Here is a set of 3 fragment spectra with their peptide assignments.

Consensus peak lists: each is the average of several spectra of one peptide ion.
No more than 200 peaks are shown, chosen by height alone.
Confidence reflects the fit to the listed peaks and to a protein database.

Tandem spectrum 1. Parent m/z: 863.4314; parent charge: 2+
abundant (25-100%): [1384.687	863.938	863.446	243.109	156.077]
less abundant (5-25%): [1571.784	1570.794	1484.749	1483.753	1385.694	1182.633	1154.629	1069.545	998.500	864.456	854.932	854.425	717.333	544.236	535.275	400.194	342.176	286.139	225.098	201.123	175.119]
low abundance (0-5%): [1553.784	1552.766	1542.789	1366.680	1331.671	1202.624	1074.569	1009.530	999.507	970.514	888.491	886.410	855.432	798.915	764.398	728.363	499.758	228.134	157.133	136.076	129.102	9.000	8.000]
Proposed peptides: {"ENRPGYPAIAISDVSH": "99%"}
Interpreted peaks: 136.076 Imm-Y, 156.077 y1, 201.123 int. IS, 225.098 y2-H2O, 243.109 y2, 342.176 y3, 400.194 b3, 499.758 b9++, 535.275 b10++, 544.236 y5, 717.333 b6, 728.363 y7, 798.915 y15++, 854.425 prec-H2O++, 854.932 prec-H2O++ isotope, 855.432 prec-H2O++ 2nd isotope, 970.514 a9, 998.500 b9, 999.507 b9 isotope, 1009.530 y10, 1069.545 b10, 1154.629 a11, 1182.633 b11, 1366.680 b13-H2O, 1384.687 b13, 1385.694 b13 isotope, 1483.753 b14, 1484.749 b14 isotope, 1542.789 a15, 1552.766 b15-H2O, 1553.784 b15-H2O isotope, 1570.794 b15, 1571.784 b15 isotope

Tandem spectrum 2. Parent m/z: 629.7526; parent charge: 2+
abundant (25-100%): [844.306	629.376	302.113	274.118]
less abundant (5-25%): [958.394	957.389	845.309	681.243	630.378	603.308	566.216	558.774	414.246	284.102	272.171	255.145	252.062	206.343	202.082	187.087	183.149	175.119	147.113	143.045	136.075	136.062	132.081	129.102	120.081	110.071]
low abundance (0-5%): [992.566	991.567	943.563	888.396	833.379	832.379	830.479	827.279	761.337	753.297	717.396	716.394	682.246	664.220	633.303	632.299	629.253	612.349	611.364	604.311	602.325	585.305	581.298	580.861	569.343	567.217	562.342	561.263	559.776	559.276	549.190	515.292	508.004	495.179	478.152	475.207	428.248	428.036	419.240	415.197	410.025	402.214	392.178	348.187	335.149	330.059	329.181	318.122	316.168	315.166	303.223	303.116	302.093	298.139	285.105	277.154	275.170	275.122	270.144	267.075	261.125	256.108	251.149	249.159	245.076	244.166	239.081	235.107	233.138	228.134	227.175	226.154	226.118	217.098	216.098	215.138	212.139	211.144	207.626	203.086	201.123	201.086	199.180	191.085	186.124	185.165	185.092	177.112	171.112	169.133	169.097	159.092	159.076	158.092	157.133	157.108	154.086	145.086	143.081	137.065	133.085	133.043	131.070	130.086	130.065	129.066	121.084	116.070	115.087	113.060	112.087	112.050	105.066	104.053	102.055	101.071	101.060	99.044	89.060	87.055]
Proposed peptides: {"DWLYDAC[+57.0215]C[+57.0215]R": "99%"}
Interpreted peaks: 112.087 Imm-R-NH3, 133.043 Imm-C(cam), 136.075 Imm-Y, 157.108 y1-H2O, 158.092 y1-NH3, 159.092 Imm-W, 175.119 y1, 249.159 int. LY-CO, 274.118 a2, 275.122 a2 isotope, 277.154 int. LY, 284.102 b2-H2O, 285.105 b2-H2O isotope, 302.113 b2, 303.116 b2 isotope, 318.122 y2-NH3, 335.149 y2, 392.178 int. LYD, 415.197 b3, 478.152 y3-NH3, 495.179 y3, 549.190 y4-NH3, 566.216 y4, 567.217 y4 isotope, 664.220 y5-NH3, 681.243 y5, 682.246 y5 isotope, 827.279 y6-NH3, 844.306 y6, 845.309 y6 isotope, 957.389 y7, 958.394 y7 isotope

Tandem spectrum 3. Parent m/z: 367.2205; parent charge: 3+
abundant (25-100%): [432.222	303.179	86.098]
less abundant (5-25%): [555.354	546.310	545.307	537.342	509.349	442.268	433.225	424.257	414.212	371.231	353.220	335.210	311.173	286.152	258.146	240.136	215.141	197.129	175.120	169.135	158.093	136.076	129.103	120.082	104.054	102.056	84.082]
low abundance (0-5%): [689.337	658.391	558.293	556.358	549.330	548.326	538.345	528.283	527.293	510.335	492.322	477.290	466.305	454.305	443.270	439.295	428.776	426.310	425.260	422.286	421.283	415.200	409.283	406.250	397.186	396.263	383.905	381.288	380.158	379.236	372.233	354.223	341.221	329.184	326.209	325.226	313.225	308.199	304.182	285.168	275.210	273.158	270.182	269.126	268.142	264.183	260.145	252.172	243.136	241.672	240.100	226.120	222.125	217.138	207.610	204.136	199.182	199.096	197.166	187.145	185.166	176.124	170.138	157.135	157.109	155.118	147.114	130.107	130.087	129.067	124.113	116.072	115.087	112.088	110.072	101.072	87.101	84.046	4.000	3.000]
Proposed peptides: {"EKLALLEQR": "99%"}
Interpreted peaks: 84.046 Imm-E-H2O, 84.082 Imm-K-NH3, 86.098 Imm-L/I, 87.101 Imm-L/I isotope, 101.072 Imm-Q, 102.056 a1, 112.088 Imm-R-NH3, 157.109 y1-H2O, 158.093 y1-NH3, 175.120 y1, 176.124 y1 isotope, 207.610 y3-H2O++, 215.141 int. LE-CO, 240.136 b2-H2O, 243.136 int. LE, 258.146 b2, 273.158 y4++, 285.168 y2-H2O, 286.152 y2-NH3, 303.179 y2, 304.182 y2 isotope, 313.225 int. KLA, 326.209 b6-NH3++, 353.220 b3-H2O, 354.223 b3-H2O isotope, 371.231 b3, 372.233 b3 isotope, 414.212 y3-H2O, 415.200 y3-NH3, 424.257 b4-H2O, 425.260 b4-H2O isotope, 426.310 int. KLAL, 432.222 y3, 433.225 y3 isotope, 442.268 b4, 443.270 b4 isotope, 477.290 y8-NH3++, 527.293 y4-H2O, 528.283 y4-NH3, 537.342 b5-H2O, 538.345 b5-H2O isotope, 545.307 y4, 546.310 y4 isotope, 555.354 b5, 556.358 b5 isotope, 658.391 y5

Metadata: Source species: Escherichia coli. Fragmentation technique: HCD.